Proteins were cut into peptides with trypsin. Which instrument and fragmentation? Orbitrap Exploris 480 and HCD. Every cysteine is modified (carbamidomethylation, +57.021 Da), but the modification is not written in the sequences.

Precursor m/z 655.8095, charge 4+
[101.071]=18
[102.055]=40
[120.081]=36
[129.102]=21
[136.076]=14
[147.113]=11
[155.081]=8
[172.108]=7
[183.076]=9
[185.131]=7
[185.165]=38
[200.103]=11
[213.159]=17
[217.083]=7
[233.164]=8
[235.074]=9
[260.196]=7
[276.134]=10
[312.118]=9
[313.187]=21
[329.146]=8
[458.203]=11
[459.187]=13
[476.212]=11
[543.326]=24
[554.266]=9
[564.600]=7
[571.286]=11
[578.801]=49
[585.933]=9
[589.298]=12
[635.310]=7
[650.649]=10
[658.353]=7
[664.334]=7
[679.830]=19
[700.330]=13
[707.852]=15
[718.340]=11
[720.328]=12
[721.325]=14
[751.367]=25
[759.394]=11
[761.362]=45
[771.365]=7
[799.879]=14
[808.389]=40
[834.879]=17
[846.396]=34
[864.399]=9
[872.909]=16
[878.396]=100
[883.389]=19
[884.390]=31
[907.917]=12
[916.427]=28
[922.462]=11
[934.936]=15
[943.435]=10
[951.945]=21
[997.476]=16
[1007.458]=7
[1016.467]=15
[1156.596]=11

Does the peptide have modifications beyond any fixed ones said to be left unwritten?
No modification to report.

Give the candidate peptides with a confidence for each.
#1 QAEFIEASENSSYNKYTDGPNKK - confident, 99%

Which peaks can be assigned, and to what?
101.071 (a1); 102.055 (imm(E)); 120.081 (imm(F)); 129.102 (y1-18); 136.076 (imm(Y)); 147.113 (y1); 155.081 (int. GP); 172.108 (a2); 183.076 (b2-17); 200.103 (b2); 217.083 (int. SE); 312.118 (b3-17); 329.146 (b3); 458.203 (b4-18); 459.187 (b4-17); 476.212 (b4); 543.326 (y5); 571.286 (b5-18); 589.298 (b5); 658.353 (y6); 664.334 (y11^2); 700.330 (b6-18); 707.852 (y12^2); 718.340 (b6); 751.367 (y13^2); 759.394 (y7); 771.365 (b7-18); 799.879 (y14-17^2); 808.389 (y14^2); 864.399 (y15-17^2); 872.909 (y15^2); 907.917 (y16-17^2); 916.427 (y16^2); 922.462 (y8); 943.435 (y17-17^2); 951.945 (y17^2); 1007.458 (y18-18^2); 1016.467 (y18^2)